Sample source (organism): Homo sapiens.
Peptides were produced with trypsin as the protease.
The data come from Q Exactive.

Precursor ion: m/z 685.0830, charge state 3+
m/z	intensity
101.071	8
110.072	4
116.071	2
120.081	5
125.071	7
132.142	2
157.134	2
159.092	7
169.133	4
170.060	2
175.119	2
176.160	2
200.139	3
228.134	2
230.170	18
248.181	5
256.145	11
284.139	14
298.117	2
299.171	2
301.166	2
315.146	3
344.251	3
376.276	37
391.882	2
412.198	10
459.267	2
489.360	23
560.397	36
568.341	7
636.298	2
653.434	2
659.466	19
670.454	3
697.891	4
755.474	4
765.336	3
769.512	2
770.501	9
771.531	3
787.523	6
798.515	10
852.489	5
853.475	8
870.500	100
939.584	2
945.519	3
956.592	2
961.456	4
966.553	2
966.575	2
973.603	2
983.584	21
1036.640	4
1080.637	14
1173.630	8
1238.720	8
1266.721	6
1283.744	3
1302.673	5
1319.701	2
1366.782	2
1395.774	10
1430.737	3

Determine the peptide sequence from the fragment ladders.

Precursor at m/z 685.0830 and 3+, hence neutral mass 2052.227 Da.

y ladder as read from the C-terminus, with water plus a proton (19.018) as the base:
y1 376.276: +357.258 = K(+229.16)
y2 489.360: +113.084 = L/I
y3 560.397: +71.037 = A
y4 659.466: +99.069 = V
y5 787.523: +128.057 = Q
y6 973.603: +186.080 = W
Taking the last y ion from MH+ leaves 1079.63 = an open gap

b ions read from the N-terminal end; the starting point is a proton (1.007):
b? 755.474: +754.467 = an open gap
b? 870.500: +115.026 = D
b? 983.584: +113.084 = L/I
b? 1080.637: +97.053 = P
b? 1266.721: +186.084 = W

Reading, N- to C-terminus: [754.467]DLPWQVALK[TMT6plex] (unresolved stretches are given as masses). Each L may be isoleucine.

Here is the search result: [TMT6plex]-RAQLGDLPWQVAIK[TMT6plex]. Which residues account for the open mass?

The gap of 754.467 is [TMT6plex]-RAQLG, calculated 754.465.
Its calculated mass is 2052.225 Da, and the precursor gives 2052.227.

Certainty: firm, 99%
Peaks accounted for: [(101.071, "Q immonium"), (159.092, "W immonium"), (200.139, "int(QV-CO)"), (228.134, "int(QV)"), (230.170, "cleaved tag"), (256.145, "int(PW-CO)"), (284.139, "int(PW)"), (299.171, "int(QLG)"), (315.146, "int(WQ)"), (376.276, "y1+"), (412.198, "int(PWQ)"), (489.360, "y2+"), (560.397, "y3+"), (568.341, "b3-NH3+"), (659.466, "y4+"), (697.891, "b10++"), (755.474, "b5+"), (770.501, "y5-NH3+"), (787.523, "y5+"), (852.489, "b6-H2O+"), (853.475, "b6-NH3+"), (870.500, "b6+"), (966.553, "b7-NH3+"), (973.603, "y6+"), (983.584, "b7+"), (1080.637, "b8+"), (1238.720, "a9+"), (1266.721, "b9+")]